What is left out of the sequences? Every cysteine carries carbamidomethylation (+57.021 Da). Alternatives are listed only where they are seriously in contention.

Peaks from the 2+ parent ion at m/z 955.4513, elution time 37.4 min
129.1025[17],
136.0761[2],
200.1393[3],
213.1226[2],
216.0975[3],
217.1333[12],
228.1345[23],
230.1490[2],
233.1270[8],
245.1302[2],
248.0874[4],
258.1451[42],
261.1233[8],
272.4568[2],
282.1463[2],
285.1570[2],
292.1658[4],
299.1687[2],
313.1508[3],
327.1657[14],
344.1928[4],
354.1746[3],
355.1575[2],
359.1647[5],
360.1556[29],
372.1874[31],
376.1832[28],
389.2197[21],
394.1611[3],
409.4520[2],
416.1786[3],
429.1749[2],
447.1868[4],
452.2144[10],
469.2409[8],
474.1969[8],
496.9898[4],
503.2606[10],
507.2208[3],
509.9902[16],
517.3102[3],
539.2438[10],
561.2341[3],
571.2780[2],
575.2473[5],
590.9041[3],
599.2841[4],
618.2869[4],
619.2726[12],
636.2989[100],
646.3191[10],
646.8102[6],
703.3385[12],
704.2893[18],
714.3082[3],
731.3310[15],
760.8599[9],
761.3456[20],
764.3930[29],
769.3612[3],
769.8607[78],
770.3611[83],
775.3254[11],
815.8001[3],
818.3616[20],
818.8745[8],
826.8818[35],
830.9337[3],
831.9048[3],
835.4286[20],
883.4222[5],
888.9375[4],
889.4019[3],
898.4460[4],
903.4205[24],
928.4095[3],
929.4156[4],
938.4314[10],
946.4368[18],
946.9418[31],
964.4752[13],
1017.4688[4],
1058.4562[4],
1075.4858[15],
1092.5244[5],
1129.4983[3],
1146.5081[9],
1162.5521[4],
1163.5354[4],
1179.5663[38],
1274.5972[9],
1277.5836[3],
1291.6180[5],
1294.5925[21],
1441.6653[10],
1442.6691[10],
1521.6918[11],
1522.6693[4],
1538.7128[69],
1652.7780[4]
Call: SGINPFDSQEAKPYKND (almost certain)
Mods: none; Molecular formula: C83H124N22O30; Protein match: COP9 signalosome complex subunit 2 (COPS2, P61201); Residues: 289-305; Taxon: Homo sapiens; Neutral mass: 1908.888 Da
Peak annotations:
- 136.0761: Y immonium
- 200.1393: int. AK
- 216.0975: int. SQ
- 217.1333: int. PF-CO
- 228.1345: int. IN
- 230.1490: a3
- 233.1270: int. PY-CO
- 245.1302: int. PF
- 248.0874: y2
- 258.1451: b3
- 261.1233: int. PY
- 285.1570: int. GIN
- 292.1658: int. YK
- 344.1928: a4
- 354.1746: b4-H2O
- 355.1575: b4-NH3
- 360.1556: int. PFD
- 372.1874: b4
- 376.1832: y3
- 389.2197: int. KPY
- 416.1786: int. SQEA
- 447.1868: int. PFDS
- 452.2144: b5-NH3
- 469.2409: b5
- 474.1969: int. NPFD
- 503.2606: int. PYKN
- 517.3102: int. KPYK
- 539.2438: y4
- 575.2473: int. PFDSQ
- 599.2841: b6-NH3
- 618.2869: y5-H2O
- 619.2726: y5-NH3
- 636.2989: y5
- 703.3385: a7
- 704.2893: int. PFDSQE
- 714.3082: b7-NH3
- 731.3310: b7
- 760.8599: y13-H2O²⁺
- 761.3456: y13-NH3²⁺
- 764.3930: y6
- 769.8607: y13²⁺
- 770.3611: y13²⁺ isotope
- 818.3616: b8
- 826.8818: y14²⁺
- 831.9048: b15²⁺
- 835.4286: y7
- 883.4222: y15²⁺
- 888.9375: b16²⁺
- 903.4205: y16-NH3²⁺
- 928.4095: b9-H2O
- 929.4156: b9-H2O isotope
- 946.4368: b9
- 946.9418: precursor-NH3²⁺
- 964.4752: y8
- 1058.4562: b10-NH3
- 1092.5244: y9
- 1146.5081: b11
- 1162.5521: y10-NH3
- 1179.5663: y10
- 1274.5972: b12
- 1294.5925: y11
- 1441.6653: y12
- 1442.6691: y12 isotope
- 1521.6918: y13-NH3
- 1538.7128: y13

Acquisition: The sample was prepared from Homo sapiens. The experiment used HCD for fragmentation.